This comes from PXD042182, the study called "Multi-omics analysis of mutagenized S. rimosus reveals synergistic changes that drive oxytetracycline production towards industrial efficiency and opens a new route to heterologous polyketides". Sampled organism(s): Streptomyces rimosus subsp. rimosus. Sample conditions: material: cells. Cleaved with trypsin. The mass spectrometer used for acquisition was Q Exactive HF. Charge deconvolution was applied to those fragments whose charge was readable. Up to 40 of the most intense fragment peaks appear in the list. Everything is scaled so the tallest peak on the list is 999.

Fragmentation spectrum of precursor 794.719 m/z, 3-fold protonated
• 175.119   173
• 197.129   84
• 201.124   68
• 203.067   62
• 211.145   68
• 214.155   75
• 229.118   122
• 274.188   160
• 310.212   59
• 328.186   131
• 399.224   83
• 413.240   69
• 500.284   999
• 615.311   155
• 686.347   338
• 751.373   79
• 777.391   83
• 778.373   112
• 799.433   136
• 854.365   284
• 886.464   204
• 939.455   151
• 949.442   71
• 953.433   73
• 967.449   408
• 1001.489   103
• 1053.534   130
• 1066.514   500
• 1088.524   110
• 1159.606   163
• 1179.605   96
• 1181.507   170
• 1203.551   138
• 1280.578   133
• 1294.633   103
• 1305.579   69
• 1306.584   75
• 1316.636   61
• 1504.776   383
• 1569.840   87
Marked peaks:
- y1, 175.119
- b2, 201.124
- internal DS, 203.067
- internal DI, 229.118
- y2, 274.188
- internal DIV, 328.186
- y4, 500.284
- y5, 615.311
- y6, 686.347
- y7, 799.433
- b8, 854.365
- y8, 886.464
- a9, 939.455
- b9-H2O, 949.442
- b9, 967.449
- y9, 1001.489
- b10, 1066.514
- y10, 1088.524
- b11, 1179.605
- y11, 1203.551
- b12, 1294.633
- y12, 1316.636
Potential peptides: {"LSGTDHQDIVLDSDSLADPEVR": "99%"}
Modifications: none | Molecular formula: C99H160N28O40 | Monoisotopic mass: 2381.1347 Da | Explained intensity: 70% | Cleavages seen: 14 of 21 | Protein match: asparagine synthase (glutamine-hydrolyzing) (asnO5, A0ABY3ZD70) | Location: 321-342 | Organism: Streptomyces rimosus